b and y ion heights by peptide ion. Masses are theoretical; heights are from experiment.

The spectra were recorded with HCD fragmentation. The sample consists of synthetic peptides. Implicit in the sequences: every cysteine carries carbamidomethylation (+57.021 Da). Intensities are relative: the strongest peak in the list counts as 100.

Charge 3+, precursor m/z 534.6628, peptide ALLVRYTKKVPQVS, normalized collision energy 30
(106.050 12) [y1]
(185.128 38) [b2]
(205.118 17) [y2]
(298.213 3) [b3]
(430.230 14) [y4]
(537.345 3) [b9^2]
(586.879 17) [b10^2]
(603.354 3) [y10^2]
(635.406 4) [b11^2]
(652.888 24) [y11^2]
(699.435 76) [b12^2]
(709.430 100) [y12^2]
(748.969 17) [b13^2]
(765.972 10) [y13^2]
(945.588 3) [b8]
(1172.751 3) [b10]

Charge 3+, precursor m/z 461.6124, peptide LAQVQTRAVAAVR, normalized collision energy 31
(175.119 19) [y1]
(185.128 12) [b2]
(313.187 5) [b3]
(416.262 5) [y4]
(422.262 7) [y8^2]
(486.291 22) [y9^2]
(515.330 3) [y5]
(535.825 40) [y10^2]
(586.367 2) [y6]
(599.854 100) [y11^2]
(635.373 79) [y12^2]

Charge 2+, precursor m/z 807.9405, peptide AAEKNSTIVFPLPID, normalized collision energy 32
(247.129 7) [y2]
(344.182 100) [y3]
(457.266 8) [y4]
(457.751 3) [b9^2]
(531.285 2) [b10^2]
(554.318 13) [y5]
(684.880 2) [b13^2]
(701.387 15) [y6]
(702.342 4) [b7]
(772.422 4) [y14^2]
(815.426 8) [b8]
(914.494 13) [b9]
(1061.563 14) [b10]
(1158.615 3) [b11]
(1271.699 15) [b12]

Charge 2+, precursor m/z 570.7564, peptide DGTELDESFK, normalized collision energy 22
(147.113 12) [y1]
(173.056 11) [b2]
(274.103 38) [b3]
(294.181 9) [y2]
(381.213 14) [y3]
(403.146 19) [b4]
(434.208 4) [y7^2]
(484.732 38) [y8^2]
(510.256 15) [y4]
(513.243 4) [y9^2]
(516.230 12) [b5]
(625.283 74) [y5]
(631.257 3) [b6]
(738.367 100) [y6]
(760.300 2) [b7]
(847.332 2) [b8]
(867.409 82) [y7]
(968.457 11) [y8]
(994.400 2) [b9]

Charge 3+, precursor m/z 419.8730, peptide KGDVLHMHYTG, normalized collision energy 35
(177.087 100) [y2]
(186.124 4) [b2]
(301.151 12) [b3]
(325.685 12) [b6^2]
(340.150 7) [y3]
(373.158 7) [y6^2]
(391.205 5) [b7^2]
(400.219 22) [b4]
(429.700 3) [y7^2]
(459.734 53) [b8^2]
(477.209 16) [y4]
(479.234 2) [y8^2]
(513.303 13) [b5]
(565.258 6) [y10^2]
(608.250 6) [y5]
(650.362 17) [b6]
(745.309 8) [y6]
(781.403 41) [b7]
(858.393 2) [y7]
(918.461 4) [b8]

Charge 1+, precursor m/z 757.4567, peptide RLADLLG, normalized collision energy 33
(189.123 2) [y2]
(270.192 3) [b2]
(341.230 6) [b3]
(456.257 100) [b4]
(569.341 9) [b5]
(682.425 10) [b6]

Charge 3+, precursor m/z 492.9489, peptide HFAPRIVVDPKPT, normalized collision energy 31
(120.066 14) [y1]
(217.118 94) [y2]
(285.135 20) [b2]
(305.166 2) [b5^2]
(345.213 3) [y3]
(356.172 3) [b3]
(361.708 1) [b6^2]
(411.243 5) [b7^2]
(442.266 22) [y4]
(460.777 4) [b8^2]
(518.290 100) [b9^2]
(561.338 2) [y10^2]
(566.817 4) [b10^2]
(596.856 1) [y11^2]
(630.864 12) [b11^2]
(670.390 2) [y12^2]
(821.478 2) [b7]
(920.547 3) [b8]
(1035.573 15) [b9]

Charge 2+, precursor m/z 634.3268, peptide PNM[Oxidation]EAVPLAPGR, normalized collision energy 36
(175.119 4) [y1]
(212.103 20) [b2]
(329.193 16) [y3]
(359.138 9) [b3]
(400.230 6) [y4]
(488.181 6) [b4]
(513.314 2) [y5]
(559.218 8) [b5]
(610.367 100) [y6]
(658.286 1) [b6]
(709.436 20) [y7]
(780.473 19) [y8]
(909.515 16) [y9]
(1056.551 4) [y10]
(1170.594 1) [y11]

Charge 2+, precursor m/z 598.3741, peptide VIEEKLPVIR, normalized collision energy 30
(175.119 32) [y1]
(213.160 38) [b2]
(288.203 25) [y2]
(342.202 15) [b3]
(363.255 3) [y6^2]
(427.777 7) [y7^2]
(471.245 12) [b4]
(484.324 76) [y4]
(492.298 32) [y8^2]
(548.840 45) [y9^2]
(597.408 54) [y5]
(599.340 3) [b5]
(712.424 17) [b6]
(725.503 37) [y6]
(809.477 2) [b7]
(854.546 41) [y7]
(983.588 100) [y8]

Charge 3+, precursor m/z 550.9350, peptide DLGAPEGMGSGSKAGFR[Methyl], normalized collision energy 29
(229.118 12) [b2]
(286.140 26) [b3]
(357.177 6) [b4]
(440.735 2) [y9^2]
(464.262 2) [y4]
(506.256 1) [y10^2]
(534.766 13) [y11^2]
(599.288 6) [y12^2]
(647.814 100) [y13^2]
(683.333 4) [y14^2]
(711.843 23) [y15^2]
(736.410 3) [y7]
(880.464 7) [y9]
(1068.526 5) [y11]
(1197.568 2) [y12]

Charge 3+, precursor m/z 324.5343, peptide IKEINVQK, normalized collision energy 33
(147.113 88) [y1]
(187.624 4) [y3^2]
(242.186 49) [b2]
(275.171 55) [y2]
(371.229 100) [b3]
(374.240 80) [y3]
(429.756 6) [y7^2]
(484.313 12) [b4]
(488.283 22) [y4]
(598.356 4) [b5]
(601.367 24) [y5]
(730.409 20) [y6]

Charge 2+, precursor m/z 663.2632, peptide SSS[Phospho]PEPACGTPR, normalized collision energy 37
(175.071 3) [b2]
(175.119 4) [y1]
(272.172 6) [y2]
(342.070 2) [b3]
(373.219 1) [y3]
(379.684 25) [y7^2]
(430.241 8) [y4]
(492.732 3) [y9^2]
(590.271 13) [y5]
(661.309 9) [y6]
(758.361 100) [y7]
(887.404 7) [y8]
(984.457 15) [y9]

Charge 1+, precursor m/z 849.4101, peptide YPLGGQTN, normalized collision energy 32
(133.061 9) [y1]
(234.108 35) [y2]
(261.123 92) [b2]
(374.207 30) [b3]
(431.229 41) [b4]
(476.210 25) [y5]
(488.250 15) [b5]
(616.309 60) [b6]
(686.347 100) [y7]
(717.357 23) [b7]

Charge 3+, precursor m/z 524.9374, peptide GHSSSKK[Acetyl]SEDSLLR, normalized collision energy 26
(175.119 4) [y1]
(195.088 36) [b2]
(282.120 6) [b3]
(288.203 1) [y2]
(377.696 7) [b7^2]
(401.287 1) [y3]
(421.212 3) [b8^2]
(456.184 1) [b5]
(485.733 4) [b9^2]
(488.319 8) [y4]
(495.267 6) [y8^2]
(543.247 4) [b10^2]
(559.314 3) [y9^2]
(584.279 4) [b6]
(586.763 1) [b11^2]
(602.830 6) [y10^2]
(603.346 10) [y5]
(643.305 2) [b12^2]
(646.346 19) [y11^2]
(689.862 100) [y12^2]
(732.389 7) [y6]
(819.421 18) [y7]
(989.526 4) [y8]